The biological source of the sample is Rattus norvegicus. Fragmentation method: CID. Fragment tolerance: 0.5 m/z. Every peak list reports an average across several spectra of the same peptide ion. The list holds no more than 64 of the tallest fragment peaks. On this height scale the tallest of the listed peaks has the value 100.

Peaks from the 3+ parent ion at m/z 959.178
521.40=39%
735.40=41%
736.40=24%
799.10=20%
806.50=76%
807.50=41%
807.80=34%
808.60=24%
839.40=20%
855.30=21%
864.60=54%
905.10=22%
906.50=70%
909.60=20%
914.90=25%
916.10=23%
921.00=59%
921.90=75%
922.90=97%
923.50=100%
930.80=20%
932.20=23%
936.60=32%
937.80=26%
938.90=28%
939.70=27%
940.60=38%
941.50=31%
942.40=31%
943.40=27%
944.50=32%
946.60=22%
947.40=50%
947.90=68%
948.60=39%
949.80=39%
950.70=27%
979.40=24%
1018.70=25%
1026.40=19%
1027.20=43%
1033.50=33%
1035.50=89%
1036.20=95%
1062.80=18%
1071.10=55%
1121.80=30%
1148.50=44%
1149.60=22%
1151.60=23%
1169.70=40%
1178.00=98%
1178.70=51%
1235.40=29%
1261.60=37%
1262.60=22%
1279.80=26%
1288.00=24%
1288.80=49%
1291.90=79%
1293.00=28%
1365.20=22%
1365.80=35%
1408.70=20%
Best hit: DGKPLKDSPNVQTSFLDNIATLNIFK - high
Elemental formula: C129H207N33O41
Marked peaks: 521.40 is y4; 735.40 is y6; 806.50 is y7; 1033.50 is y9; 1148.50 is y10; 1261.60 is y11; 1408.70 is y12; 1288.00 is y23++; 921.00 is y25+++; 1151.60 is b11; 807.80 is b15++; 864.60 is b16++; 921.90 is b17++; 979.40 is b18++; 1035.50 is b19++; 1071.10 is b20++; 1121.80 is b21++; 1178.00 is b22++; 1235.40 is b23++; 1291.90 is b24++; 1365.20 is b25++; 799.10 is y14++ or b15-H2O++; 807.50 is y7 isotope; 1149.60 is y10 isotope; 1262.60 is y11 isotope